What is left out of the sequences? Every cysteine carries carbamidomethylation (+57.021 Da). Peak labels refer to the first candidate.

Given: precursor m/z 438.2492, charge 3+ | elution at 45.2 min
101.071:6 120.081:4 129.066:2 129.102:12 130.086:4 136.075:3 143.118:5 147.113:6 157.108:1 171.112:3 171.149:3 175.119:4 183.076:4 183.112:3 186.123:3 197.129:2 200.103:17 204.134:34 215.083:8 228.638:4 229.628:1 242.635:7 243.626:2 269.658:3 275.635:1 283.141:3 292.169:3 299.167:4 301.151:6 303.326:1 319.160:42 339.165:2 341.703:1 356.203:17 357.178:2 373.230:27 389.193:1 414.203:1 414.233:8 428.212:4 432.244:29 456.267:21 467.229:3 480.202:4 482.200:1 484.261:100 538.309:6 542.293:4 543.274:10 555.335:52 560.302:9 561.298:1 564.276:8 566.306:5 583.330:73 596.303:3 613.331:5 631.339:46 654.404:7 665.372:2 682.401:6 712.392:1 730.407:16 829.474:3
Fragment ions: 147.11 = y1 +K; 204.13 = y2 +G; 319.16 = y3 +N(+0.98); 432.24 = y4 +L; 560.30 = y5 +Q; 631.34 = y6 +A; 730.41 = y7 +V; 829.47 = y8 +V; 356.20 = b4; 484.26 = b5 +Q; 242.64 = b5^2; 583.33 = b6 +V; 292.17 = b6^2; 682.40 = b7 +V; 341.70 = b7^2; 129.10 = y1-H2O; 130.09 = y1-NH3; 186.12 = y2-H2O; 301.15 = y3-H2O; 414.23 = y4-H2O; 543.27 = y5-NH3; 566.31 = b6-NH3; 665.37 = b7-NH3; 456.27 = a5; 555.34 = a6; 654.40 = a7; 129.07 = int(AG); 143.12 = int(VA-CO); 171.11 = int(VA); 200.10 = int(AQ); 357.18 = int(QLN(+0.98)); 428.21 = int(AQLN(+0.98)); 101.07 = immonium Q
Match: RAAGQVVAQLN(+0.98)GK (confidence 50%); or RAAGQVVAQIN(+0.98)GK (confidence 50%)

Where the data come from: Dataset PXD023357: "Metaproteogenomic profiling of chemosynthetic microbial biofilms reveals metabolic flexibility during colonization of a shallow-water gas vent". Conditions of this sample: organism: microbial mat metagenome (Epsilon- and Gammaproteobacteria); material: filamentous microbial biofilm; setting: shallow-water marine gas vent, about 3 m depth; extract: total protein, Laemmli buffer and urea, in-gel trypsin digest; method: label-free nanoLC-MS/MS, C18, Q Exactive HF, data-dependent acquisition. The protease here was trypsin.